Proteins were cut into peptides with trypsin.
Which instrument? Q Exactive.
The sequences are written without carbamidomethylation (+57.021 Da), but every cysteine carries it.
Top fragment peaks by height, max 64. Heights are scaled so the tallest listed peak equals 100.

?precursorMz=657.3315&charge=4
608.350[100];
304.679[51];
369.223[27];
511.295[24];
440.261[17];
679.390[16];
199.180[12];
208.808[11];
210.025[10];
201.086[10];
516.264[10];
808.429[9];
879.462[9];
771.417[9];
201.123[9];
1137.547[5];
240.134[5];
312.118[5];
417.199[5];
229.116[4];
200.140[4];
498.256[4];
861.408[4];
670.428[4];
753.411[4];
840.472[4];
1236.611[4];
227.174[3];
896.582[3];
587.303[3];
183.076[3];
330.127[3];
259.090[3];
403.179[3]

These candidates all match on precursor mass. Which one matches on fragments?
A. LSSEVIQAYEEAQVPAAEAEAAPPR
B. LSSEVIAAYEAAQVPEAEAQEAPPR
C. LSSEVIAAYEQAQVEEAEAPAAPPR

Which one? C, LSSEVIAAYEQAQVEEAEAPAAPPR. Counting the matched b and y ions gives 6 for A, 6 for B and 14 for C.

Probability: 0.99
Fragment matches:
ion	m/z
y3 +PPR	369.223
y4 +A	440.261
y5 +A	511.295
y6 +P	608.350
y6²⁺	304.679
y7 +A	679.390
y8 +E	808.429
y9 +A	879.462
y11 +EE	1137.547
y12 +V	1236.611
b2 +LS	201.123
b4 +SE	417.199
b5 +V	516.264
b8 +IAA	771.417
b5-H2O	498.256
b8-H2O	753.411
EA-H2O internal	183.076
EA internal	201.086
EV internal	229.116
APA internal	240.134
EE internal	259.090
EEA-H2O internal	312.118
EEA internal	330.127
SSEV internal	403.179